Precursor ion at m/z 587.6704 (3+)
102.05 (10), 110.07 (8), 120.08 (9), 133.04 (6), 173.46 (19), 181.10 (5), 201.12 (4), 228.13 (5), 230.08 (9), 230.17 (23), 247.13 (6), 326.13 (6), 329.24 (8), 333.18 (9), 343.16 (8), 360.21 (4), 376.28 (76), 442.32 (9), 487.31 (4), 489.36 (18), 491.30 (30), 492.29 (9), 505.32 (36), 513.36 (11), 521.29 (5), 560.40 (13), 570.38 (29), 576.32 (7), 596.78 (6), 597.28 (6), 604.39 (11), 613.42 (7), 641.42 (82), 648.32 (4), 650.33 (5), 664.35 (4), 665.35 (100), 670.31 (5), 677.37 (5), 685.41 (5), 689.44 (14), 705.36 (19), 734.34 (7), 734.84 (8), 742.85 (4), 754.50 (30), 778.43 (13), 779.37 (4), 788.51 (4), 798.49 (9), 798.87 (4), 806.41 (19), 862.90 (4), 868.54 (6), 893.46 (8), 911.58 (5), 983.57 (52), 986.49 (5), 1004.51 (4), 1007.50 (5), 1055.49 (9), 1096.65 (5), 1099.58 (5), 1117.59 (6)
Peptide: (+229.16)-VLAGALNDIC(+57.02)EK(+229.16)
Match confidence: 99%
Elemental formula: C71[13C]8H135N17[15N]2O23S
Mass error: -0.8 ppm
Intensity explained: 63%
Bonds covered: 11 of 11
From protein: Dynein axonemal heavy chain 7 (DNAH7, Q8WXX0)
Protein positions: 1621-1632
Observed mass: 1759.989 Da
Stretches of unproven order: none
Fragment assignments: 102.05 immonium E | 133.04 immonium C(cam) | 228.13 internal LN | 230.08 internal ND | 230.17 whole tag | 329.24 b1 | 333.18 y3^2 | 343.16 internal LND | 376.28 y1 | 442.32 b2 | 487.31 y2-18 | 505.32 y2 | 513.36 b3 | 570.38 b4 | 613.42 a5 | 641.42 b5 | 648.32 y3-17 | 665.35 y3 | 754.50 b6 | 778.43 y4 | 868.54 b7 | 893.46 y5 | 983.57 b8 | 1007.50 y6 | 1096.65 b9

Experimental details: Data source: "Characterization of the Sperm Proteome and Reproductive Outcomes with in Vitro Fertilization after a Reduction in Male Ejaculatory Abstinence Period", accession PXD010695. The sample analysed here came from Homo sapiens. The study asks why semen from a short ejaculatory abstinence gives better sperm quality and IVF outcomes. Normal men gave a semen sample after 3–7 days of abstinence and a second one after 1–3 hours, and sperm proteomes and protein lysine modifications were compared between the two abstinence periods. Recorded for this sample: material: sperm from semen; clinical group: normal. Enzyme: trypsin. Fragment spectra were generated by HCD and measured on Orbitrap Fusion.